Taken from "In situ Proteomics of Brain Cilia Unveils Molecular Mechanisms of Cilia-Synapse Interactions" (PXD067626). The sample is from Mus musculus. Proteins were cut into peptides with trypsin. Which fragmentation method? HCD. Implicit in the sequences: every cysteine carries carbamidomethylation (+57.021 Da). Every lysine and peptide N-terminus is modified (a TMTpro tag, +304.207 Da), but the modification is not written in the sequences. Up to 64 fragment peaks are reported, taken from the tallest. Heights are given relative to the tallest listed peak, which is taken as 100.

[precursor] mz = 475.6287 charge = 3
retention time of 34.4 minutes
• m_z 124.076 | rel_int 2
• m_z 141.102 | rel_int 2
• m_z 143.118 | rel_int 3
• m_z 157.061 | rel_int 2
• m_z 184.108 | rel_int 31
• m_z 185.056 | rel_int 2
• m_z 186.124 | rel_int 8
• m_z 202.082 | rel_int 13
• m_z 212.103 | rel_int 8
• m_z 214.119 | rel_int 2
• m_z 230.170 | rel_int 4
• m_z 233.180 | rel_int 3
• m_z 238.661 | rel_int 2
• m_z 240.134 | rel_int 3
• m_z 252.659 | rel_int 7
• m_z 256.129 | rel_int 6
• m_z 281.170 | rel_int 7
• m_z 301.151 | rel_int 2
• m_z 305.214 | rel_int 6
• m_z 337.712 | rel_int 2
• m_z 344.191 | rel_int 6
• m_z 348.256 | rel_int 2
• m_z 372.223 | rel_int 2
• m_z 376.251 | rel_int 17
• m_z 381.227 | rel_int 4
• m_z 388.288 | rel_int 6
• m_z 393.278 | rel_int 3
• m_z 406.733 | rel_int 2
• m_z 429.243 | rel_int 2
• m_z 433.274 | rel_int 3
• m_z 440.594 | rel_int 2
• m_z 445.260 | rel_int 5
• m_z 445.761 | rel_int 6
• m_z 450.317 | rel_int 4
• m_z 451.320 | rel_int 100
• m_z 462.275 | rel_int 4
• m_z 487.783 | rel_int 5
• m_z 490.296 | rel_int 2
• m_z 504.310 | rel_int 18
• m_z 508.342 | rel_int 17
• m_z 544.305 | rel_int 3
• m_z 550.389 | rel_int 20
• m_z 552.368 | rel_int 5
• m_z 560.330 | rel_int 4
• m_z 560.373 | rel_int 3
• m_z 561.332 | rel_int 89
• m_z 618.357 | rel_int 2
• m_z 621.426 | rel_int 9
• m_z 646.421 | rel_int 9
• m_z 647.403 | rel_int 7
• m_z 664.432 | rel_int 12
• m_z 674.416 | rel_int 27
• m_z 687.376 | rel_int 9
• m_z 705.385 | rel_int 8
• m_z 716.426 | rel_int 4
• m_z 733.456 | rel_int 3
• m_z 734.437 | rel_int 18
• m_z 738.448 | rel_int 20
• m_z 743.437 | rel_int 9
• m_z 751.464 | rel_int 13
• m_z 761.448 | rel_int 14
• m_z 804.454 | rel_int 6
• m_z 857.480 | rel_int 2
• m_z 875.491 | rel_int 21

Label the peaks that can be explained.
y(1) +K	451.32
y(2) +V	550.39
y(3) +N	664.43
y(4) +S	751.46
b(1) +A	376.25
b(2) +Q	504.31
b(3) +G	561.33
b(4) +L	674.42
b(5) +S	761.45
b(6) +N	875.49
y(3)-H2O	646.42
y(3)-NH3	647.40
y(4)-H2O	733.46
y(4)-NH3	734.44
b(3)-NH3	544.31
b(5)-H2O	743.44
b(6)-H2O	857.48
a(1)	348.26
internal-NV-CO	186.12
internal-SN	202.08
internal-NV	214.12
internal-SNV	301.15
intact tag	305.21

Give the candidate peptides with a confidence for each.
AQGLSNVK
Estimated confidence: almost certain, 99%
Runners-up: none

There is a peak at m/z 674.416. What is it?
m/z 674.416, ion b(4), the first 4 residues (AQGL), charge 1+.

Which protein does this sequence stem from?
Methyltransferase-like 26 (Mettl26, Q9DCS2), residues 73 to 80.

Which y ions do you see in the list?
y1, y2, y3 and y4.